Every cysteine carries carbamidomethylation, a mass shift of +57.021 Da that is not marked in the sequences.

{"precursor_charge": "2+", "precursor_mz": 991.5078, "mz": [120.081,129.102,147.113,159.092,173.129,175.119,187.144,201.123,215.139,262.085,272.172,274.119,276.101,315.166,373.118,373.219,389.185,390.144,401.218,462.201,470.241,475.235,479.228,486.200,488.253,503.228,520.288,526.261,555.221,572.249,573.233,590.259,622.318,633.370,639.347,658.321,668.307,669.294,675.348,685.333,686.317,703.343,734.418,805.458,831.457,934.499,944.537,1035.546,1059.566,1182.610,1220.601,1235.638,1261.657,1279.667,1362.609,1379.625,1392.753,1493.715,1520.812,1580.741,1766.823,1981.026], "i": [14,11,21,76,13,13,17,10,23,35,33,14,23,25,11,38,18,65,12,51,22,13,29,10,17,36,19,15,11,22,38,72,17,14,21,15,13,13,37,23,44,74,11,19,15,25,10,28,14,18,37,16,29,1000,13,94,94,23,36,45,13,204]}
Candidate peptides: {"SLNM[+15.9949]QIPFTEATLFTPR": "confident"}
Calculated mass: 1980.9979 Da; Precursor error: +1.6 ppm; Bond coverage: 15 of 16; Order not fixed by the main ion series: S1-L2
Annotation:
- immonium F, 120.081
- a(2), 173.129
- y(1), 175.119
- internal TL-CO, 187.144
- b(2), 201.123
- internal TL, 215.139
- internal NM[+15.9949], 262.085
- y(2), 272.172
- internal M[+15.9949]Q, 276.101
- b(3), 315.166
- y(3), 373.219
- internal M[+15.9949]QI, 389.185
- internal NM[+15.9949]Q, 390.144
- b(4), 462.201
- internal LNM[+15.9949]Q, 503.228
- y(4), 520.288
- b(5)-CH4SO, 526.261
- b(5)-H2O, 572.249
- b(5)-NH3, 573.233
- b(5), 590.259
- y(5), 633.370
- b(6)-CH4SO, 639.347
- a(6), 675.348
- b(6)-H2O, 685.333
- b(6)-NH3, 686.317
- b(6), 703.343
- y(6), 734.418
- y(7), 805.458
- y(8), 934.499
- y(9), 1035.546
- y(10), 1182.610
- y(11)-H2O, 1261.657
- y(11), 1279.667
- y(12), 1392.753
- y(13), 1520.812

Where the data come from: Taxonomy: Nicotiana benthamiana. Conditions of this sample: material: leaf nuclear fractions and isolated Cajal bodies; extract: fluorescence-activated sorted nuclei and particles, crosslink reversed; method: label-free, Orbitrap Exploris 480, top20 HCD; pooled peak list. The protein sample was treated with trypsin for digestion. Multiply charged fragments may be listed at their singly charged m/z, since the data were charge-deconvoluted.